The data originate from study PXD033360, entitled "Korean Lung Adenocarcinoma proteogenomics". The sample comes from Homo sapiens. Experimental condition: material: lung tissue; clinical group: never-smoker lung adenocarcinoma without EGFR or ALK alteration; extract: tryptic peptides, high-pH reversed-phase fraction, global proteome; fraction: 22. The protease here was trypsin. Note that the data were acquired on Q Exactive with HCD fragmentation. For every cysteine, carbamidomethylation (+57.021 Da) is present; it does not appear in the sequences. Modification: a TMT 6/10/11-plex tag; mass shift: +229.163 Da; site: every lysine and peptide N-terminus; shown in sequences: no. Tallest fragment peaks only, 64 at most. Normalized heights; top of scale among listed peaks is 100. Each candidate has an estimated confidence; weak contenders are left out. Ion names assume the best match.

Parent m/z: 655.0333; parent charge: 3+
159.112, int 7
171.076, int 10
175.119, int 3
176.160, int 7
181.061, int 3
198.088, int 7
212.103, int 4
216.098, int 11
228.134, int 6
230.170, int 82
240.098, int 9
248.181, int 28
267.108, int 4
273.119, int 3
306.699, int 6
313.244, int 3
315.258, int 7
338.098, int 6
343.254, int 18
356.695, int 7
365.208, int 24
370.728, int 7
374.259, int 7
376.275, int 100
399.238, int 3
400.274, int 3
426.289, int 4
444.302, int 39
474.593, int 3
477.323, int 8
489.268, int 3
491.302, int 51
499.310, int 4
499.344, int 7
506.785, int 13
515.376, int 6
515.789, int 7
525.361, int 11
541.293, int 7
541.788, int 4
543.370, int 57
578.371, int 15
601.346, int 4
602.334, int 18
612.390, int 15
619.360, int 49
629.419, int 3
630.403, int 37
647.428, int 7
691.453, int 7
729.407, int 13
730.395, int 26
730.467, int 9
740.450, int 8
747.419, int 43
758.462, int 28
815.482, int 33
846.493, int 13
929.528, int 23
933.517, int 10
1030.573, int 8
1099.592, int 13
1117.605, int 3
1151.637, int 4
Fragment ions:
376.275	y1 +K
491.302	y2 +D
619.360	y3 +Q
747.419	y4 +Q
846.493	y5 +V
933.517	y6 +S
343.254	b1 +L
444.302	b2 +T
543.370	b3 +V
630.403	b4 +S
758.462	b5 +Q
815.482	b6 +G
929.528	b7 +N
1030.573	b8 +T
1117.605	b9 +S
601.346	y3-H2O
602.334	y3-NH3
729.407	y4-H2O
730.395	y4-NH3
365.208	y4-H2O²⁺
426.289	b2-H2O
525.361	b3-H2O
612.390	b4-H2O
740.450	b5-H2O
1099.592	b9-H2O
315.258	a1
515.376	a3
730.467	a5
198.088	SQ-H2O internal
216.098	SQ internal
228.134	VQ internal
273.119	SQG internal
230.170	intact tag
Putative IDs:
1. LTVSQGNTSVQQDK (prob. 99%)
Modified residues: only the fixed ones; Molecular formula: C77[13C]8H145N21[15N]2O29; Monoisotopic mass: 1962.0788 Da; Error: -0.4 ppm; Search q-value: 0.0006; Observed mass: 1962.078 Da